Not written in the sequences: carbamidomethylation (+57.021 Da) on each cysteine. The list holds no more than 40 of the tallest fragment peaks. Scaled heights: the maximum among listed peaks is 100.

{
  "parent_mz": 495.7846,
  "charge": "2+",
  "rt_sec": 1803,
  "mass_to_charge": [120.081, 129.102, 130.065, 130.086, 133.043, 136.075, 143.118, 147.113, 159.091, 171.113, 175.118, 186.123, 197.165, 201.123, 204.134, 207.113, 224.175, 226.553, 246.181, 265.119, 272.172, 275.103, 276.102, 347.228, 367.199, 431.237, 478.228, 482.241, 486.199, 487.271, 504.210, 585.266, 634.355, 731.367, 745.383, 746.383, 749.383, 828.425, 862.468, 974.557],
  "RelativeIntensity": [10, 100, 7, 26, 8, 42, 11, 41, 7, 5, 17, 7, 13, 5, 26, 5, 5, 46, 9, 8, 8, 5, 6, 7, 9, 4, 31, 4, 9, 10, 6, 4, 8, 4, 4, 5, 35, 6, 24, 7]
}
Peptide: KIDTWTVK
Posterior probability: 0.99
Other candidates: none found
Mods: none
Monoisotopic mass: 989.5546 Da
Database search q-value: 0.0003
Observed mass: 989.555 Da
Peak annotations: 129.102 -> y1-18, 130.086 -> y1-17, 147.113 -> y1, 159.091 -> immonium W, 224.175 -> b2-18, 246.181 -> y2, 347.228 -> y3, 487.271 -> prec-17^2, 504.210 -> int DTWT, 634.355 -> y5, 731.367 -> y6-18, 745.383 -> b6, 749.383 -> y6, 862.468 -> y7

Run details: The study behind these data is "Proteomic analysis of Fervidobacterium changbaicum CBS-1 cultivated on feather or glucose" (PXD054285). This one is from Fervidobacterium changbaicum. Sample details: strain: CBS-1; genome: CP026721. Proteins were subjected to digestion with trypsin. The instrument in this experiment was Orbitrap Exploris 480.